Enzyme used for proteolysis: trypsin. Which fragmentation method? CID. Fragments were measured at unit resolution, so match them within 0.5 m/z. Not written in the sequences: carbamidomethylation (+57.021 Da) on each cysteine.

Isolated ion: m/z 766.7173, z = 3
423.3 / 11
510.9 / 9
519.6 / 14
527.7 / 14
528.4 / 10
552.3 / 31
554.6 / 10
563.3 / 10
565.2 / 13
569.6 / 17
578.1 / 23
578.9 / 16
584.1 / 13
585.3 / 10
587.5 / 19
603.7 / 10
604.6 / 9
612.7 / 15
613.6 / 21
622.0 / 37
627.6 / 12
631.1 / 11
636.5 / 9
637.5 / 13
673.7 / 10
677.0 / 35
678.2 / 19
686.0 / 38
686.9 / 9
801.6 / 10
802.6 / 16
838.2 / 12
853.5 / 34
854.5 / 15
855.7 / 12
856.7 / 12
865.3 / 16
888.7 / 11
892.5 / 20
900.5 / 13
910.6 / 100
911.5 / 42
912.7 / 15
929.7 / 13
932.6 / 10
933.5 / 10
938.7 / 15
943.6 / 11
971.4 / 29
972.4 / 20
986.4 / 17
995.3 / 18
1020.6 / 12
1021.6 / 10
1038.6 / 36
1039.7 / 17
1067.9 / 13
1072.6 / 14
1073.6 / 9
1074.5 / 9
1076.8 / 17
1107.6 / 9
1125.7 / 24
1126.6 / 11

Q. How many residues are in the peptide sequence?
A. Residue count: 20.

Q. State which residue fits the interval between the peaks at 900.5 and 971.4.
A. The spacing comes out at 70.9. That corresponds to alanine (A), residue mass 71.0.

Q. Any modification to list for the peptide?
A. No modification to report.

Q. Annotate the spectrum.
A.
| m/z | ion |
|---|---|
| 423.3 | y3 |
| 552.3 | y4 |
| 853.5 | y7 |
| 910.6 | y8 |
| 1038.6 | y9 |
| 1125.7 | y10 |
| 563.3 | y10^2 |
| 900.5 | b7 |
| 971.4 | b8 |
| 1072.6 | b9 |
| 587.5 | b10^2 |
| 631.1 | b11^2 |
| 938.7 | b17^2 |
| 1076.8 | b19^2 |
| 892.5 | y8-H2O |
| 1020.6 | y9-H2O |
| 622.0 | b11-H2O^2 |
| 686.0 | b12-H2O^2 |
| 943.6 | a8 |
| 854.5 | y7 13C |
| 911.5 | y8 13C |
| 972.4 | b8 13C |
| 1039.7 | y9 13C |
| 1073.6 | b9 13C |
| 1126.6 | y10 13C |

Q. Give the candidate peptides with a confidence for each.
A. IFHQTSWATTSQGTSIELYK
Confidence: firm

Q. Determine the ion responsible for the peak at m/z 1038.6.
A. For m/z 1038.6, the assignment is y9: the last 9 residues (QGTSIELYK), charge 1+.

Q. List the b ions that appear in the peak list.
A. b7, b8, b9, b10, b11, b17 and b19.